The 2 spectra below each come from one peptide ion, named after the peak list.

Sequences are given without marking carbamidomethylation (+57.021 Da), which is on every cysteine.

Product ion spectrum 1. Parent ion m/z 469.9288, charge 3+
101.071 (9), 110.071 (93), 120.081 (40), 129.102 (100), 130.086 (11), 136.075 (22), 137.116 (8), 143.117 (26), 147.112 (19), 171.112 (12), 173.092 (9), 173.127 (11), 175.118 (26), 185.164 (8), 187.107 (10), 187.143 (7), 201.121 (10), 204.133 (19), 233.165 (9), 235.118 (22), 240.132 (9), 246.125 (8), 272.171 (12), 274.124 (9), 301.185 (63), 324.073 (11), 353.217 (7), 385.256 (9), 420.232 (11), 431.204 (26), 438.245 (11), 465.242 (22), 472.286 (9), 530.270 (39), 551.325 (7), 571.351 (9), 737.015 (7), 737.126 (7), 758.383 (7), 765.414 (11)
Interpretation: [Carbamyl]-KQMVIDVLHPGK (99%)
Mods: carbamylation on the N-terminus; Explained intensity: 64%; Protein match: Small ribosomal subunit protein eS24 (RPS24, P62847); Precursor neutral mass: 1406.765 Da; Residues whose order the peaks leave open: K1-M3
Annotated peaks: 147.112 [y1]; 204.133 [y2]; 301.185 [y3]; 438.245 [y4]; 551.325 [y5]; 765.414 [y7]; 431.204 [b3]; 530.270 [b4]; 758.383 [b6]; 129.102 [y1-H2O]; 130.086 [y1-NH3]; 187.107 [y2-NH3]; 420.232 [y4-H2O]; 272.171 [a2]; 235.118 [int HP]; 465.242 [int DVLH]; 101.071 [immonium Q]; 110.071 [immonium H]

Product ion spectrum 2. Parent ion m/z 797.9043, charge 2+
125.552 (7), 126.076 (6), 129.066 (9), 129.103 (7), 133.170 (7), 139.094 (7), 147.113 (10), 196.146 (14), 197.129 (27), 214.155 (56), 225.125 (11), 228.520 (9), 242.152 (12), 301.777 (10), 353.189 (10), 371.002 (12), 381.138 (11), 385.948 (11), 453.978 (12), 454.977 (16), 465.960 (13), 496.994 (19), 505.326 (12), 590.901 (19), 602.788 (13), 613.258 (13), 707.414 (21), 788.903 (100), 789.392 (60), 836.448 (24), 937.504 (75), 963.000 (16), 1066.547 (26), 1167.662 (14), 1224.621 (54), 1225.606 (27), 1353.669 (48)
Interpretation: QIQ[Deamidated]GTETEFNSLVK (95%)
Mods: deamidation on Q3; Explained intensity: 63%; Protein match: eIF-2-alpha kinase GCN2 (EIF2AK4, Q9P2K8); Precursor neutral mass: 1593.794 Da; Residues whose order the peaks leave open: Q1-I2, G4-T5, F9-V13
Annotated peaks: 147.113 [y1]; 707.414 [y6]; 836.448 [y7]; 937.504 [y8]; 1066.547 [y9]; 1224.621 [y11]; 1353.669 [y12]; 242.152 [b2]; 129.103 [y1-H2O]; 225.125 [b2-NH3]; 353.189 [b3-H2O]; 214.155 [a2]; 788.903 [precursor-H2O++]; 789.392 [precursor-NH3++]

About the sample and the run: The sample comes from Homo sapiens. Proteolysis was carried out with trypsin. The technique used to fragment the peptides was HCD.